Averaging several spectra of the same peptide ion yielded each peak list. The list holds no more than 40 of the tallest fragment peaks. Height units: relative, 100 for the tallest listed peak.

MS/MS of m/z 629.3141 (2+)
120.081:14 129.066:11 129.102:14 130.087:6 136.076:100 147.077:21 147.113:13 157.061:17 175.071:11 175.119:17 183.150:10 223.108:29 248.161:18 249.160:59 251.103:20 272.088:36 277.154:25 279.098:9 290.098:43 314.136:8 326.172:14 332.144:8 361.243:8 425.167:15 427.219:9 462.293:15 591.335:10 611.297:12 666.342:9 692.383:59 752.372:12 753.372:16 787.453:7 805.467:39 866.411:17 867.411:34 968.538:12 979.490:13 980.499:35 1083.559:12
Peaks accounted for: 147.113 [y1 +K], 248.161 [y2 +T], 361.243 [y3 +L], 462.293 [y4 +T], 591.335 [y5 +E], 692.383 [y6 +T], 805.467 [y7 +I], 968.538 [y8 +Y], 1083.559 [y9 +D], 175.071 [b2 +SS], 290.098 [b3 +D], 129.102 [y1-H2O], 130.087 [y1-NH3], 787.453 [y7-H2O], 157.061 [b2-H2O], 272.088 [b3-H2O], 147.077 [a2], 249.160 [int YI-CO], 251.103 [int DY-CO], 277.154 [int YI], 279.098 [int DY], 314.136 [int TET-H2O], 332.144 [int TET], 136.076 [Y immonium]
Putative IDs:
- SSDYITETLTK [99%]
Molecular formula: C54H88N12O22

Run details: Sample from Escherichia coli. Note that fragmentation was by HCD.